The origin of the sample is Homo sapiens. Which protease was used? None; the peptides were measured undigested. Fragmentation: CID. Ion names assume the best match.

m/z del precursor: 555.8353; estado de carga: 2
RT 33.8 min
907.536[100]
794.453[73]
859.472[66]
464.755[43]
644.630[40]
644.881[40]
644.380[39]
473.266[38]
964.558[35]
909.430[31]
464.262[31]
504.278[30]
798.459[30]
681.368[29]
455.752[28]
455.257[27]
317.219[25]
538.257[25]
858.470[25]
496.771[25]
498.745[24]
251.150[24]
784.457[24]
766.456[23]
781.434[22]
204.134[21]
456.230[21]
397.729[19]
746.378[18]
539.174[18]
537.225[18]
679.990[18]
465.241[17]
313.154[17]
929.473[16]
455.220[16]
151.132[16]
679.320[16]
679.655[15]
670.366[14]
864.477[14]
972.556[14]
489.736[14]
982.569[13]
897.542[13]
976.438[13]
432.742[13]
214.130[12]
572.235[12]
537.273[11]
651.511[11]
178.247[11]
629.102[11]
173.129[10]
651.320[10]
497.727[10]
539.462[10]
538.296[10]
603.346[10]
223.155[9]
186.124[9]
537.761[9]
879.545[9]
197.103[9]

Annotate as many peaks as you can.
y2 +GK	204.13
y3 +L	317.22
y7	784.46
y8 +I	897.54
b2 +GR	214.13
b6	681.37
b7 +I	794.45
b7 2+	397.73
b8 +L	907.54
b9 +G	964.56
y2-H2O	186.12
b2-NH3	197.10
a7	766.46
a8	879.55

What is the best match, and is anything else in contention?
GRIPEQILGK
Match probability: 99%

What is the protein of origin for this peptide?
Dual specificity mitogen-activated protein kinase kinase 1 (MAP2K1, Q02750), residues 159 to 168.